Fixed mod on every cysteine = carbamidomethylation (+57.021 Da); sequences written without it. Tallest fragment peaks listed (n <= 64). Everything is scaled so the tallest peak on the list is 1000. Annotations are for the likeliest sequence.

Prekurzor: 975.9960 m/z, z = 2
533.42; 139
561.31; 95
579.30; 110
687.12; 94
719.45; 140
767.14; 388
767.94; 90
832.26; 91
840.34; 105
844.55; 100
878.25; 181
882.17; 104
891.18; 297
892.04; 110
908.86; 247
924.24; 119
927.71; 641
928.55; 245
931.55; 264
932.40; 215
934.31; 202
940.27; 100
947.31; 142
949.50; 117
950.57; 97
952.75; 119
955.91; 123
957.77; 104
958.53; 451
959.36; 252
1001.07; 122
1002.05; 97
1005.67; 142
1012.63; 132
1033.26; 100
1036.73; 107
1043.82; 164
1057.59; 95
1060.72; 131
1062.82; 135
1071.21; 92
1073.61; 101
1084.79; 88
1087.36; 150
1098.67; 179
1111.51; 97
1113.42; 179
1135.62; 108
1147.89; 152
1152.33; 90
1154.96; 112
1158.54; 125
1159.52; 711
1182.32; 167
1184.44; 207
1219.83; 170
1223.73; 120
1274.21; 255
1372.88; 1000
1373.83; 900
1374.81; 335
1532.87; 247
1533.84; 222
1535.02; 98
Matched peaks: 533.42 -> y5 | 561.31 -> b5-H2O | 579.30 -> b5 | 687.12 -> y12++ | 719.45 -> y6 | 767.14 -> y13++ | 891.18 -> y15++ | 931.55 -> y8 | 1060.72 -> y9 | 1147.89 -> y10 | 1372.88 -> y12 | 1373.83 -> y12 iso1 | 1532.87 -> y13 | 1533.84 -> y13 iso1
Proposed peptide: AVTFCPQSEVLWLMAAK
ID confidence: 99%
Alternative assignments: none close
PTMs: only the fixed ones
Calculated mass: 1949.9743 Da
Precursor mass error: +1.6 ppm
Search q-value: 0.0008
From protein: PRP1 splicing factor N-terminal domain-containing protein (CHLRE_14g633650v5, A0A2K3CYX5)
Residues: 600-616
Species: Chlamydomonas reinhardtii

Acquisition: Source organism: Chlamydomonas reinhardtii. The protease used was trypsin. Fragments were measured at unit resolution, so match them within 0.5 m/z.